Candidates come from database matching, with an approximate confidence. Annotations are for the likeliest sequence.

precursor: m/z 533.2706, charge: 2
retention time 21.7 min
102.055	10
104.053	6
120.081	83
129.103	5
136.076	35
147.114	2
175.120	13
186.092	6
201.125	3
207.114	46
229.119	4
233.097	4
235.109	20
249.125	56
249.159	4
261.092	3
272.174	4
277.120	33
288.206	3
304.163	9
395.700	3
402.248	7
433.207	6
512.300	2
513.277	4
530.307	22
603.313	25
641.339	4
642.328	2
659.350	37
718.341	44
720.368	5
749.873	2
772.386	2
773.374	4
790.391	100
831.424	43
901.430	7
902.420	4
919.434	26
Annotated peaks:
  175.120 y1 +R
  304.163 y2 +E
  433.207 y3 +E
  603.313 y5 +AV
  718.341 y6 +D
  831.424 y7 +L
  235.109 b2 +AY
  207.114 a2
  102.055 immonium E
  136.076 immonium Y
Call: AYLDAVEER, 0.99
PTMs: none; Calculated monoisotopic mass: 1064.5138 Da; Precursor error: +12.0 ppm; Explained intensity: 36%; Bond coverage: 6 of 8; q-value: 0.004; Protein match: ATPase AAA-type core domain-containing protein (C3Y92_03170, A0A4P6HIR0); Location: 427-435; Order taken from the database: A1-Y2, A5-V6

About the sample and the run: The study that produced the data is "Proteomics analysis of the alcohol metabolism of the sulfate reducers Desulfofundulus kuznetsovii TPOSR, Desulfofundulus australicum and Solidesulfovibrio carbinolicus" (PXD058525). Experimental condition: material: cells; genotype: wild type; treatment: electron donor: methanol; dose: 20 mM; medium: sulfate basal medium with cobalt and vitamin B12; time: mid-exponential phase. The peptides result from digestion with trypsin. Measured on Orbitrap Exploris 480 (HCD).